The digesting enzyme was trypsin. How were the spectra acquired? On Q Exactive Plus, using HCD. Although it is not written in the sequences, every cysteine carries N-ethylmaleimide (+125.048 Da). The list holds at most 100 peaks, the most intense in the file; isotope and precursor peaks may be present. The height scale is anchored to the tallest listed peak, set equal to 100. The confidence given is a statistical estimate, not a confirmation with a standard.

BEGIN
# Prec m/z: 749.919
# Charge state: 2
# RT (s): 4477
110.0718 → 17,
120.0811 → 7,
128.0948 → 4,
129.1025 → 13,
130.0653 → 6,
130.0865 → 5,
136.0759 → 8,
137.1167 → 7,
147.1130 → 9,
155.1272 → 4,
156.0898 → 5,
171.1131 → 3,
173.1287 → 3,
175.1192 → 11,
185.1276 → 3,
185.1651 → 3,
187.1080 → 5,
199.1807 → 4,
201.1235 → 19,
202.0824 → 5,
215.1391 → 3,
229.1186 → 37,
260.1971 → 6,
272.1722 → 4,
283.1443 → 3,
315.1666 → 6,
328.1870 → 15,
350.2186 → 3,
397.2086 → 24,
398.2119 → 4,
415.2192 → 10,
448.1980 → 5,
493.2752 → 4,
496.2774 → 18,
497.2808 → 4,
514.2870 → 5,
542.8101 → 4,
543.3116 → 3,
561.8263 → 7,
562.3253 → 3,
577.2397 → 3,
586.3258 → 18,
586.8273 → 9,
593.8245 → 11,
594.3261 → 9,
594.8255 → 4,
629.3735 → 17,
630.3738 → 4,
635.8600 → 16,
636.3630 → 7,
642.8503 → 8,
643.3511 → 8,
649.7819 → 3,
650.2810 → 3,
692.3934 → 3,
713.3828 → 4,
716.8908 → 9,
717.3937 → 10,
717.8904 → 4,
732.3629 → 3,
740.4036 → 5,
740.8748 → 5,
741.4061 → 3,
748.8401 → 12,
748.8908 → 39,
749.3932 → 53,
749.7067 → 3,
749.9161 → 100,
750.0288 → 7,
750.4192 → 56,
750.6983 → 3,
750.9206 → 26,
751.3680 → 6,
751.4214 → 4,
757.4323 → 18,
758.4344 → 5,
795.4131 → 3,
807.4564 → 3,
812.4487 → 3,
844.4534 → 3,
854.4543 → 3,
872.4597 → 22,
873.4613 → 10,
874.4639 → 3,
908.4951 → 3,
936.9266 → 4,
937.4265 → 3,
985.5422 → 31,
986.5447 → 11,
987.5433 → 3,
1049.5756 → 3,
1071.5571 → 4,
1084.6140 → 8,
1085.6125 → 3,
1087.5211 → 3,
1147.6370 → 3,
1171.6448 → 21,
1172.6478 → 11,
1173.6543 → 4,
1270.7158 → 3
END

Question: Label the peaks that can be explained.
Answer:
175.1192: y1
629.3735: y5
757.4323: y6
872.4597: y7
985.5422: y8
493.2752: y8 2+
1084.6140: y9
542.8101: y9 2+
1171.6448: y10
586.3258: y10 2+
1270.7158: y11
635.8600: y11 2+
229.1186: b2
328.1870: b3
415.2192: b4
514.2870: b5
740.4036: y6-NH3
854.4543: y7-H2O
397.2086: b4-H2O
496.2774: b5-H2O
201.1235: a2
749.9161: parent 2+
187.1080: int(VS)
398.2119: b4-H2O M+1
497.2808: b5-H2O M+1
543.3116: y9 2+ M+1
586.8273: y10 2+ M+1
630.3738: y5 M+1
636.3630: y11 2+ M+1
741.4061: y6-NH3 M+1
750.4192: parent 2+ M+1
750.9206: parent 2+ M+2
751.4214: parent 2+ M+3
758.4344: y6 M+1
873.4613: y7 M+1
874.4639: y7 M+2
986.5447: y8 M+1
987.5433: y8 M+2
1085.6125: y9 M+1
1172.6478: y10 M+1
1173.6543: y10 M+2

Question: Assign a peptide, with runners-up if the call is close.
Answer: DLVSVIDQPQTKR (0.99)

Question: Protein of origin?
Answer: RE12073p (Trabd, Q9VG01), residues 211 to 223.

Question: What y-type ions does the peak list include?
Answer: y1, y5, y6, y7, y8, y9, y10 and y11.

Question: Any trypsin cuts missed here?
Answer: Missed sites: 1, after K12.

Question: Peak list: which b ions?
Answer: b2, b3, b4 and b5.